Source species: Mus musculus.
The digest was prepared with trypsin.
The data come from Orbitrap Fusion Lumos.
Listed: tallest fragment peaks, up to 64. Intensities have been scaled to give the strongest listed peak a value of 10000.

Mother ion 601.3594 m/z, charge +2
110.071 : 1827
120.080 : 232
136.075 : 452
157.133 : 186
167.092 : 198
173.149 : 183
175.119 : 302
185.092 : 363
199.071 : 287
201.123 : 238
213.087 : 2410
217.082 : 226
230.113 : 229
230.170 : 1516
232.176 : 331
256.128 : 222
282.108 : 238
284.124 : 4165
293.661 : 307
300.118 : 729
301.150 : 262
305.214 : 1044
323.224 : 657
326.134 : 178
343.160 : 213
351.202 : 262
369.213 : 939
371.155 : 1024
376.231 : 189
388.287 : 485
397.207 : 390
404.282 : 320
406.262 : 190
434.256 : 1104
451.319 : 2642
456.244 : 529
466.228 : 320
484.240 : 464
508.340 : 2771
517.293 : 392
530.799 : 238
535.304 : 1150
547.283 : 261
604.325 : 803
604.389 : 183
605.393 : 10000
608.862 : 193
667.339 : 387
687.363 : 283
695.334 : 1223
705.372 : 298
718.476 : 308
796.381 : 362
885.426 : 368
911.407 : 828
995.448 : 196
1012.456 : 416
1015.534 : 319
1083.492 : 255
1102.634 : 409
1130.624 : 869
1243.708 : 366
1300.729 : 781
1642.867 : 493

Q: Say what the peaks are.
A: 201.123 (b2), 282.108 (int. SPD-18), 284.124 (int. PDA), 300.118 (int. SPD), 305.214 (tag ion), 371.155 (int. SPDA), 397.207 (int. PDAI), 451.319 (y1), 456.244 (a5), 466.228 (b5-18), 484.240 (b5), 508.340 (y2), 605.393 (y3), 718.476 (y4)

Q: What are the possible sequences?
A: LSPDAIPGK[TMTpro]
Assignment confidence: 98%

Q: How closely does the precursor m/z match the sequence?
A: Using the theoretical m/z of 601.3592, one obtains an error of +0.3 ppm.

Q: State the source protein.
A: Fatty acid synthase (Fasn, P19096), residues 1576 to 1584.